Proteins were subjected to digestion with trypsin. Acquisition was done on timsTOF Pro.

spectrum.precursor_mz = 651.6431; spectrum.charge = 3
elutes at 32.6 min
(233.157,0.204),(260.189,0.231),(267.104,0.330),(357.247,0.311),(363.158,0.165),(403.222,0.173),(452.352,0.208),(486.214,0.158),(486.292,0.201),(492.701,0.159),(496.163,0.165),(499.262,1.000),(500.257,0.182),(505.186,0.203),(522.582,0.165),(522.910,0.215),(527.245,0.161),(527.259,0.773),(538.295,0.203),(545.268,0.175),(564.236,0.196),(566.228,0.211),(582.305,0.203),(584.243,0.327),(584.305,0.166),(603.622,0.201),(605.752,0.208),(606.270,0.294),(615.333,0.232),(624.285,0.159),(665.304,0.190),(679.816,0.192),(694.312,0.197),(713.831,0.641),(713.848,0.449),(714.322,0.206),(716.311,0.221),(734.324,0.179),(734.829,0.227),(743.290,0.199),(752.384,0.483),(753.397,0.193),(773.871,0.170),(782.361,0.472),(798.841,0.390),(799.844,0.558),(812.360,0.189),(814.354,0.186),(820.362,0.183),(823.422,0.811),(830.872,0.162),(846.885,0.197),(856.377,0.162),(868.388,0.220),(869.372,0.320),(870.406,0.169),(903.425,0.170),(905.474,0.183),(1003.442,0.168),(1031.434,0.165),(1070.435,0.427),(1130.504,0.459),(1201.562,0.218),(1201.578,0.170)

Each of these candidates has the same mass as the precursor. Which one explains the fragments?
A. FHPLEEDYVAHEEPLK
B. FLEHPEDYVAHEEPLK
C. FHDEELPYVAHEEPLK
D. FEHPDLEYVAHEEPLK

FLEHPEDYVAHEEPLK, choice B.

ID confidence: very strong
Identified fragments:
  499.262 a4
  823.422 y7
  527.259 b4
  752.384 y6
  782.361 y13(2+)
  1130.504 b9
  713.848 y12(2+)
  798.841 b13(2+)
  357.247 y3
  615.333 y5
  734.829 b12(2+) isotope
  868.388 b7
  1201.562 b10
  505.186 PEDY internal
  486.292 y4
  846.885 y14(2+)
  665.304 y11(2+)
  905.474 y8-17
  734.324 b12(2+)
  773.871 y13-17(2+)
  903.425 y15(2+)
  1003.442 a8
  1031.434 b8